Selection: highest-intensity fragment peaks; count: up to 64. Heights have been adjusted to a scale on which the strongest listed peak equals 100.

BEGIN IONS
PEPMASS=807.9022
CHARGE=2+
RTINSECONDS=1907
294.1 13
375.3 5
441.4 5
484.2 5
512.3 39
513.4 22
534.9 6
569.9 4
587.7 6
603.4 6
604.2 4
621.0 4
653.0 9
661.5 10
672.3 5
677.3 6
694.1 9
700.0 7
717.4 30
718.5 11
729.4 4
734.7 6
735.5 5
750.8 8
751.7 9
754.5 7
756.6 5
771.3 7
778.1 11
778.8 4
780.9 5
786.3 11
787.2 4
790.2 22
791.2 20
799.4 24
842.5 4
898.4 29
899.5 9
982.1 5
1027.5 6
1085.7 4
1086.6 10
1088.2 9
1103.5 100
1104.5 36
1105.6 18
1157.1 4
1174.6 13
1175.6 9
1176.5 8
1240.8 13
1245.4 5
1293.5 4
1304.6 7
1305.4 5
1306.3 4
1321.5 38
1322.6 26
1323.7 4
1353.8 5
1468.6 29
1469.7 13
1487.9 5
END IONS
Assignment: NFLGREPSSDAFFK - secure, 99%
PTMs: none; Molecular formula: C74H107N19O22; Precursor error: +3.7 ppm; Share of listed intensity explained: 60%; Bond coverage: 9 of 13; Protein match: Thimet oligopeptidase A, putative (Tb07.8P12.250, Q57U35); Location: 668-681; Stretches of unproven order: G4-R5, P7-D10
What each peak is: b10 = 1103.5 | y4 = 512.3 | b12 = 1321.5 | b10 iso1 = 1104.5 | b6 = 717.4 | b13 = 1468.6 | y8 = 898.4 | b12 iso1 = 1322.6 | b13 iso1 = 1469.7 | y2 = 294.1 | b11 = 1174.6 | y11 = 1240.8 | b6 iso1 = 718.5 | b12(2+) = 661.5 | y8 iso1 = 899.5 | b11 iso1 = 1175.6 | y13(2+) = 750.8 | b12-NH3 = 1304.6 | y12(2+) = 677.3 | y9 = 1027.5 | b11(2+) = 587.7 | y12 = 1353.8 | b3 = 375.3 | y3 = 441.4 | a12 = 1293.5

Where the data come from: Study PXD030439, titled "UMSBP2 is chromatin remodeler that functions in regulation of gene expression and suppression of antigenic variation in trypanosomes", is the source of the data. Source organism: Trypanosoma brucei. Sample conditions: material: cell lysate; treatment: affinity pull-down with TbUMSBP2 bait; extract: high-salt eluate, SDS-PAGE gel band, tryptic digest. Protease used: trypsin. Fragment spectra were generated by CID and measured on LTQ Orbitrap. Fragment masses are of low resolution, good to about 0.5 m/z.